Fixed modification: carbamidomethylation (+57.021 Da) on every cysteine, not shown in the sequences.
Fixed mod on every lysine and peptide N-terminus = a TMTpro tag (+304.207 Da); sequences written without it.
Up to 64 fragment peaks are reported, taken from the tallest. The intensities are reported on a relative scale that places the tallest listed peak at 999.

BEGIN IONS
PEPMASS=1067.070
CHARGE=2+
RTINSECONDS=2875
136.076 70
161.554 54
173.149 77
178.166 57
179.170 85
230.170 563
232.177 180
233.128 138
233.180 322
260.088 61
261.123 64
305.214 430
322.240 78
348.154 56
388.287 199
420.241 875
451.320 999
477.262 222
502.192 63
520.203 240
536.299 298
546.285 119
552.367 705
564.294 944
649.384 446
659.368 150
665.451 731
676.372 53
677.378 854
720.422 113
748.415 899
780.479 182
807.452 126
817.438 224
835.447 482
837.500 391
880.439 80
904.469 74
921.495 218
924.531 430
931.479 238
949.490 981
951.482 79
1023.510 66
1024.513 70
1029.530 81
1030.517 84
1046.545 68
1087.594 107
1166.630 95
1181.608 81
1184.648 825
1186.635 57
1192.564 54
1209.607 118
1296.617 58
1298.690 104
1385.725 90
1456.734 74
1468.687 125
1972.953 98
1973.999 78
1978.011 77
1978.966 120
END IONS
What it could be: {"DGSLASNPYSGDLTK": "almost certain"}
Mods: only the fixed ones | Share of listed intensity explained: 82% | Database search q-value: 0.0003 | Source protein: Ubiquitin-associated protein 2-like (UBAP2L, Q14157) | Location: 850-864 | Species: Homo sapiens
Fragment annotation:
y1: 451.320
y2: 552.367
y3: 665.451
y4: 780.479
y5: 837.500
y6: 924.531
y7: 1087.594
y8: 1184.648
y9: 1298.690
y10: 1385.725
b1: 420.241
b2: 477.262
b3: 564.294
b4: 677.378
b5: 748.415
b6: 835.447
b7: 949.490
b8: 1046.545
b9: 1209.607
b12: 1468.687
y8-H2O: 1166.630
b3-H2O: 546.285
b4-H2O: 659.368
b6-H2O: 817.438
b7-H2O: 931.479
a3: 536.299
a4: 649.384
a5: 720.422
a6: 807.452
a7: 921.495
a9: 1181.608
int(PY-CO): 233.128
int(SGD): 260.088
int(PY): 261.123
int(PYS): 348.154
int(PYSGD): 520.203
Imm-Y: 136.076
tag ion: 305.214

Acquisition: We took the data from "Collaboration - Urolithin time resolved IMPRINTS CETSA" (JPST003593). Organism of origin: Homo sapiens. The sample: strain: HEK293; material: cells; fraction: 8. Protein cleavage by trypsin. Fragment spectra were generated by HCD and measured on Q Exactive.